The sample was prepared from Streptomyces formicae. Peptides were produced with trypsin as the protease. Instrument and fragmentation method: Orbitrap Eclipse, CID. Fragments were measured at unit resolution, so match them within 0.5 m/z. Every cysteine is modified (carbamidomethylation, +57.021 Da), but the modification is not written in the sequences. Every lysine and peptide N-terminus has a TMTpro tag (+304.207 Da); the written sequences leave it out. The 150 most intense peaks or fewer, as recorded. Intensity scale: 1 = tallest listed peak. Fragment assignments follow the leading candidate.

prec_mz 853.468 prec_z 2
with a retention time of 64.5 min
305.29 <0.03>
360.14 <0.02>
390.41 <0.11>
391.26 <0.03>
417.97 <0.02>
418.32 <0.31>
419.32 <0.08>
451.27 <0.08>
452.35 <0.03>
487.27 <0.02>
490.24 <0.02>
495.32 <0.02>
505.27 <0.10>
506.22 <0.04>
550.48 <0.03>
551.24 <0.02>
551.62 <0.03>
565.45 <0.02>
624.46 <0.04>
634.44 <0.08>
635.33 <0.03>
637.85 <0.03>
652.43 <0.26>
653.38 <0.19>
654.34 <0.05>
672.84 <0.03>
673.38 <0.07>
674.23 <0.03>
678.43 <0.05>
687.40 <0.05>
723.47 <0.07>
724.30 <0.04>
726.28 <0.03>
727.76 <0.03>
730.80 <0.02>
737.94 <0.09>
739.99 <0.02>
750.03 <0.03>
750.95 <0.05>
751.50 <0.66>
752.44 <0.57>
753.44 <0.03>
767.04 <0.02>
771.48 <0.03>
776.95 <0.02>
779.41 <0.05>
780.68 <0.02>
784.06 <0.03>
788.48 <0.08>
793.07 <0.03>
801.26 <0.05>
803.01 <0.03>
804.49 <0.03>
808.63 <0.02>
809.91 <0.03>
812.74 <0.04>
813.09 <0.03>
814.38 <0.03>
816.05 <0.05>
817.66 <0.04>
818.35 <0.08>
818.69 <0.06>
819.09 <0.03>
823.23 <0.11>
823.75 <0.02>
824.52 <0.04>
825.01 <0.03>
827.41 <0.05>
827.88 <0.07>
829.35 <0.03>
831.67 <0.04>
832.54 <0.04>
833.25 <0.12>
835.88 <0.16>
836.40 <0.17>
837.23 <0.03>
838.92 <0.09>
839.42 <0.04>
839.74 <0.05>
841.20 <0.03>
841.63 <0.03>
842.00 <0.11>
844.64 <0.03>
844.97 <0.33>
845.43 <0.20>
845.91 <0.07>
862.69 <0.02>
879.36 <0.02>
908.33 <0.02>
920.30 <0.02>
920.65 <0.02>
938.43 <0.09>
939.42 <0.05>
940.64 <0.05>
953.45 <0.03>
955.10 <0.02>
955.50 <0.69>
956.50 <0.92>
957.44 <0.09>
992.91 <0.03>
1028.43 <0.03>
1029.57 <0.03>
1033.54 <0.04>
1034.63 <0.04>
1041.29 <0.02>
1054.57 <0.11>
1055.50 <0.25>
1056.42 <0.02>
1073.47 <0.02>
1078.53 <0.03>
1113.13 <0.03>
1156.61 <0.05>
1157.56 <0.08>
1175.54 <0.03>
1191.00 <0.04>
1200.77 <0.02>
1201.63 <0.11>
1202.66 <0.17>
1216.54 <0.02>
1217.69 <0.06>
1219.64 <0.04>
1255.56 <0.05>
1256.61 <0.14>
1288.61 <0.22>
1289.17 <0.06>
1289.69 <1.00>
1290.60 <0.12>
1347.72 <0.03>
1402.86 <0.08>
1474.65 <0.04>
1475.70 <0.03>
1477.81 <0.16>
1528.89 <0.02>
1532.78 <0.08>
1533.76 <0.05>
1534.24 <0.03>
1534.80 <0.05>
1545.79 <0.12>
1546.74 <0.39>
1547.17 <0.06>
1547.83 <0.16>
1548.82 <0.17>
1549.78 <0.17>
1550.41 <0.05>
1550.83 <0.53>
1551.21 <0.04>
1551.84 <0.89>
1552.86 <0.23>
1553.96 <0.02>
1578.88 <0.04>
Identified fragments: {"360.14": "y3", "673.38": "y6", "955.50": "y9", "1054.57": "y10", "1201.63": "y11", "1288.61": "y12", "418.32": "b1", "505.27": "b2", "652.43": "b3", "751.50": "b4", "1033.54": "b7", "938.43": "y9-NH3", "487.27": "b2-H2O", "634.44": "b3-H2O", "1200.77": "b9-H2O", "390.41": "a1", "624.46": "a3", "723.47": "a4", "845.43": "p-NH3++", "419.32": "b1 iso1", "506.22": "b2 iso1", "635.33": "b3-H2O iso1", "674.23": "y6 iso1", "939.42": "y9-NH3 iso1"}
Shortlist:
1. ISFVPANGQQGQR - toss-up
Neutral mass: 1704.921 Da